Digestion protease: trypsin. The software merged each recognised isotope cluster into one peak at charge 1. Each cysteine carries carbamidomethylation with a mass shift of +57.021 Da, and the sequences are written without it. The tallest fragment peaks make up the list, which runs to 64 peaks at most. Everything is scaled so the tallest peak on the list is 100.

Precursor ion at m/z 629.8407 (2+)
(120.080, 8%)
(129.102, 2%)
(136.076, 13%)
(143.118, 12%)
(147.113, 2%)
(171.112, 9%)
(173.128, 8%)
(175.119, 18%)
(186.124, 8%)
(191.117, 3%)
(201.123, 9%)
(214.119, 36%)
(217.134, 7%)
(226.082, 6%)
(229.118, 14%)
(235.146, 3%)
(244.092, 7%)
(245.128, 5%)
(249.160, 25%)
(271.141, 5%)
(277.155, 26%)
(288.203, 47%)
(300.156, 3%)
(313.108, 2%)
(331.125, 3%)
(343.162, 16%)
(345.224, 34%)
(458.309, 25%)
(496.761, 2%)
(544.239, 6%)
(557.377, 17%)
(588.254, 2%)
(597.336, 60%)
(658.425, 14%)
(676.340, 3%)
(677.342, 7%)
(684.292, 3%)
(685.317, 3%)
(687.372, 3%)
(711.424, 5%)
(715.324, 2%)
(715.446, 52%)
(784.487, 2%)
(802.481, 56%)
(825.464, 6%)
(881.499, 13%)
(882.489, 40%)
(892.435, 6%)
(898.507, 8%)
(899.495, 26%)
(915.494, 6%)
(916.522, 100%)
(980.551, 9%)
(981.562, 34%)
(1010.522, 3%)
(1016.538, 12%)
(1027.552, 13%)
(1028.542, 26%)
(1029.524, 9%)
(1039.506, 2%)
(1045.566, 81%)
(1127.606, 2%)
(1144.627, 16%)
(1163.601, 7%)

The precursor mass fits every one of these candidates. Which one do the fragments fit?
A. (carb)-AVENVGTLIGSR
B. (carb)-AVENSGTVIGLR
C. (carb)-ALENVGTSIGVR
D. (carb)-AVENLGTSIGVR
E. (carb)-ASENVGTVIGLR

Answer B: (carb)-AVENSGTVIGLR. How many b and y ions match? 7 for A, 14 for B, 2 for C, 7 for D and 10 for E.

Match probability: 0.85
Fragment annotation:
143.118	int. IG-CO
171.112	int. IG
173.128	int. TV-CO
175.119	y1
186.124	a2
201.123	int. TV
214.119	b2
226.082	int. EN-H2O
229.118	int. VE
244.092	int. EN
288.203	y2
331.125	int. ENS
343.162	b3
345.224	y3
458.309	y4
544.239	b5
557.377	y5
658.425	y6
684.292	b7-H2O
715.446	y7
802.481	y8
898.507	y9-H2O
899.495	y9-NH3
916.522	y9
1027.552	y10-H2O
1028.542	y10-NH3
1045.566	y10
1127.606	y11-NH3
1144.627	y11